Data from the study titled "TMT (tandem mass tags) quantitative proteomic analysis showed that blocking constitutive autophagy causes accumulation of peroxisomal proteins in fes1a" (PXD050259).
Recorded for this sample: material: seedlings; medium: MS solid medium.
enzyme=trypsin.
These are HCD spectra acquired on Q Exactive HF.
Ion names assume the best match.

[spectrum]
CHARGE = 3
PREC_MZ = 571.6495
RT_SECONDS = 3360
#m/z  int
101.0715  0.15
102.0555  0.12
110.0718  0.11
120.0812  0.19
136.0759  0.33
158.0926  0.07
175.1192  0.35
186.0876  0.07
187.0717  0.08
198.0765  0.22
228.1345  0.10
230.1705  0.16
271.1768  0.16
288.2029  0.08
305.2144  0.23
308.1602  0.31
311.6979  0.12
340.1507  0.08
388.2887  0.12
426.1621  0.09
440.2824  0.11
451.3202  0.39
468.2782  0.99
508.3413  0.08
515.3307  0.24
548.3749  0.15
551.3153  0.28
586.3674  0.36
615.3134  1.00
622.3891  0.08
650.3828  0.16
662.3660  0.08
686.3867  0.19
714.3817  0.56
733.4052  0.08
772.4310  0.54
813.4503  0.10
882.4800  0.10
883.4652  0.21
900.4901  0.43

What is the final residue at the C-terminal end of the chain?
Arginine, written R.

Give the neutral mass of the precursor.
The calculation (m/z − 1.00728) × 3 returns 1711.927 Da.

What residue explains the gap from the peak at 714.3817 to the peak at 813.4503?
The separation is 99.0686, consistent with valine (V) at residue mass 99.0684.

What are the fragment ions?
immonium Q 101.0715, immonium E 102.0555, immonium Y 136.0759, y1-NH3 158.0926, y1 175.1192, int(QG) 186.0876, int(GE) 187.0717, int(VQ) 228.1345, y2-NH3 271.1768, y2 288.2029, cleaved tag 305.2144, a1 440.2824, b1 468.2782, y5 515.3307, b2-CH4SO 551.3153, y6 586.3674, b2 615.3134, b3-CH4SO 650.3828, a3 686.3867, b3 714.3817, y8 772.4310, b4 813.4503, y9-H2O 882.4800, y9-NH3 883.4652, y9 900.4901

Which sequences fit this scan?
#1 [TMTpro]-YM[Oxidation]VVQGEAGAVIR, probability 99%